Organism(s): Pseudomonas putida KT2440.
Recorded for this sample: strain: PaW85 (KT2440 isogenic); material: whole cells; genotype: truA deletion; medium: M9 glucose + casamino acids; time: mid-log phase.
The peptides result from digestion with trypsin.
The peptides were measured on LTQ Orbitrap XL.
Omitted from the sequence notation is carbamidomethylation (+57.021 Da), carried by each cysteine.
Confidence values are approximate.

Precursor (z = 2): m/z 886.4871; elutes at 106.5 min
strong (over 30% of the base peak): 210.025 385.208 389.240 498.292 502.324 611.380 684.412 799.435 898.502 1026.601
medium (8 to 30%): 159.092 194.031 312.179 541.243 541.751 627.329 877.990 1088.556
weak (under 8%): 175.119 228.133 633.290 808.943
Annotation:
| m/z | ion |
|---|---|
| 175.119 | y1 +R |
| 684.412 | y6 |
| 799.435 | y7 +D |
| 898.502 | y8 +V |
| 1026.601 | y9 +K |
| 228.133 | b3 +GVA |
| 633.290 | b6 +FEE |
| 1088.556 | b10 |
Peptide: GVAFEEIKVDGKPQVR
Confidence: 90%
PTMs: none
Calculated monoisotopic mass: 1770.9628 Da
Intensity explained: 40%
Bonds covered: 7 of 15
Species: Pseudomonas putida
Order not fixed by the main ion series: G1-A3, F4-E6, G11-V15